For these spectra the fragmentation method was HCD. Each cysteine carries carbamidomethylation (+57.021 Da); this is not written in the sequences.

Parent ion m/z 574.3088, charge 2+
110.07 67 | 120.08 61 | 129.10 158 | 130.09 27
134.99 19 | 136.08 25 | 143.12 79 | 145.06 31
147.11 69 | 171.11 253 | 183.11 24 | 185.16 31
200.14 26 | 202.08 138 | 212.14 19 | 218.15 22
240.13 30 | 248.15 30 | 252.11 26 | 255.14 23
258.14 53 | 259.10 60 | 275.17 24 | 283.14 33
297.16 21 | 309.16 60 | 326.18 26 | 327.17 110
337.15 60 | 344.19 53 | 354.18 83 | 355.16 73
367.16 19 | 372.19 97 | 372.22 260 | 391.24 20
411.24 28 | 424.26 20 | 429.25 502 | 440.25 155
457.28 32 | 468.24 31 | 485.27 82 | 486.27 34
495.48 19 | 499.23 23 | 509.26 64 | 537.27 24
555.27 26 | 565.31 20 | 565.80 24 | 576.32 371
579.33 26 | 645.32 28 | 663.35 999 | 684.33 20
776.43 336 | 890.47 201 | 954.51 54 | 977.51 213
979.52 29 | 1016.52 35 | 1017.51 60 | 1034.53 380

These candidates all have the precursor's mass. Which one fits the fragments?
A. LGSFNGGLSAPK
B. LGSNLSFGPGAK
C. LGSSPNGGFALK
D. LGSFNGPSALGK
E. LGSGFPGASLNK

B

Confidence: 99%
Explained peaks:
y7	663.35
y5	429.25
y11	1034.53
y6	576.32
y8	776.43
y4	372.22
b2	171.11
y10	977.51
y9	890.47
y1-H2O	129.10
int(SN)	202.08
b4	372.19
b4-H2O	354.18
b5	485.27
a2	143.12
b4-NH3	355.16
y1	147.11
y11-NH3^2	509.26
imm F	120.08
int(GSN)	259.10
y11-NH3	1017.51
b3	258.14
a4	344.19
y11-H2O	1016.52
int(GPGA)	283.14
a5	457.28
int(GS)	145.06
b5-NH3	468.24
b3-H2O	240.13
y1-NH3	130.09
y2-H2O	200.14
b6-NH3	555.27
precursor-NH3^2	565.80
y3	275.17
y2	218.15
precursor-H2O^2	565.31